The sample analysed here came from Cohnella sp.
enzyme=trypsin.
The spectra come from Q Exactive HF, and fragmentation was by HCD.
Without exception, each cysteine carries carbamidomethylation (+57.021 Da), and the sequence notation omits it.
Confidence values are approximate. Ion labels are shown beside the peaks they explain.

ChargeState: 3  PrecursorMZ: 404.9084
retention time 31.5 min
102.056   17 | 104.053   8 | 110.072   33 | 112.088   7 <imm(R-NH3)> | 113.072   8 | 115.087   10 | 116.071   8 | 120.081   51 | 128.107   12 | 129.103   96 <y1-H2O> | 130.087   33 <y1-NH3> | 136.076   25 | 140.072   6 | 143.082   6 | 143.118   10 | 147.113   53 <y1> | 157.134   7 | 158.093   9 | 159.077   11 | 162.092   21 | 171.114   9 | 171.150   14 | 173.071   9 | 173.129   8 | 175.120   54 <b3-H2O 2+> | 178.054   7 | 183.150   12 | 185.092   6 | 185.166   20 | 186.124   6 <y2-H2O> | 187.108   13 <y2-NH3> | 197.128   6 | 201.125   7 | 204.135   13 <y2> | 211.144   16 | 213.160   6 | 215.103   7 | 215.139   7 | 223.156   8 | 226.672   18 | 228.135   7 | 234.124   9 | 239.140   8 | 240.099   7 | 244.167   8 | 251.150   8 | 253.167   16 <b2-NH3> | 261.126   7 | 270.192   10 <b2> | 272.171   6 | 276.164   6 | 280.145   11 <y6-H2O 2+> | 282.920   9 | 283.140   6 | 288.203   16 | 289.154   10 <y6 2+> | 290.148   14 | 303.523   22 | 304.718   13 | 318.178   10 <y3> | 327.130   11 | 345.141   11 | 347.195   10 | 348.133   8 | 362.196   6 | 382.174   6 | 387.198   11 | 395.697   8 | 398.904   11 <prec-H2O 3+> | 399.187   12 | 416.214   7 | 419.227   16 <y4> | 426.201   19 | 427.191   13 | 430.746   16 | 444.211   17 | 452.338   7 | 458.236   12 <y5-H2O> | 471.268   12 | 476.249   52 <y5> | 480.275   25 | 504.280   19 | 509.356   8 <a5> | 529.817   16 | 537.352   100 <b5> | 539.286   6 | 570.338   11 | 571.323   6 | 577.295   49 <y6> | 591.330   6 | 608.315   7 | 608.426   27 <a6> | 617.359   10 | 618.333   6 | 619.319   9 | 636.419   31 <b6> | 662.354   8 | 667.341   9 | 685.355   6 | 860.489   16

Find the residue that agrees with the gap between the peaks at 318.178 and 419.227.
The gap amounts to 101.049; the matching residue is threonine (T) at residue mass 101.048.

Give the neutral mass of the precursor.
It comes to 1211.703 Da, via (m/z − 1.00728) × 3.

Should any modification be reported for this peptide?
No, nothing to report.

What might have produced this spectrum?
LRPIGVTGTNGK (99%)

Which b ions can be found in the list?
b2, b5 and b6.

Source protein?
UDP-N-acetylmuramoyl-L-alanyl-D-glutamate--2,6-diaminopimelate ligase (murE, A0ABT6TI97, Cohnella hashimotonis), residues 101 to 112.